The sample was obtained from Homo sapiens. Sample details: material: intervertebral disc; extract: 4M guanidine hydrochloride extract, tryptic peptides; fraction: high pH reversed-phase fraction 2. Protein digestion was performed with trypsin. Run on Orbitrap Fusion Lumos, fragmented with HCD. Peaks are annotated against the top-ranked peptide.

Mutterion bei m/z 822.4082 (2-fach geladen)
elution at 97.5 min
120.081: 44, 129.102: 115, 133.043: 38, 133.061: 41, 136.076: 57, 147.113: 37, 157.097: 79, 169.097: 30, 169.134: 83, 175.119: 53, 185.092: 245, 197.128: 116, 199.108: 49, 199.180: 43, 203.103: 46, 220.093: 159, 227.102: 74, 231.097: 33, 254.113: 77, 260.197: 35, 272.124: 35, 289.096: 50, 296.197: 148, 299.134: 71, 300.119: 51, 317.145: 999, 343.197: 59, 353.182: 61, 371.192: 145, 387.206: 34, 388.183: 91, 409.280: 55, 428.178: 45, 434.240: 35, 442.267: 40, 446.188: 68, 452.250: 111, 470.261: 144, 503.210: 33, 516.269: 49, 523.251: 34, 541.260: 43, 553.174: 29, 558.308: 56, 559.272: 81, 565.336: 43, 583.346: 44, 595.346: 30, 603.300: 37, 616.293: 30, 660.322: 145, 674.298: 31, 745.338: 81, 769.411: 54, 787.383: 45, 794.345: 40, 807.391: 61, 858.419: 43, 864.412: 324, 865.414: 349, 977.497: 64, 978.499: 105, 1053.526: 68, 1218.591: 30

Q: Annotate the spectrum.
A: y1 133.061, y2 220.093, y3 317.145, y4 388.183, y5 503.210, y6 616.293, b3 272.124, b4 371.192, b5 470.261, b6 583.346, b8 769.411, y3-H2O 299.134, y3-NH3 300.119, b3-H2O 254.113, b4-H2O 353.182, b5-H2O 452.250, b6-H2O 565.336, a4 343.197, a5 442.267, internal-PVV 296.197, internal-PVVI 409.280, internal-PVVIDA 595.346

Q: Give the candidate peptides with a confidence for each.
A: SSPVVIDASTAIDAPSN (99%)

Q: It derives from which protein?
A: Fibronectin (FN1, P02751), residues 1983 to 1999.

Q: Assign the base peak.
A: The peak at m/z 317.145 is the ion y3, which here means the last 3 residues (PSN), charge 1+.

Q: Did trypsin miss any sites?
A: No, none.

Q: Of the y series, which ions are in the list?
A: y1, y2, y3, y4, y5 and y6.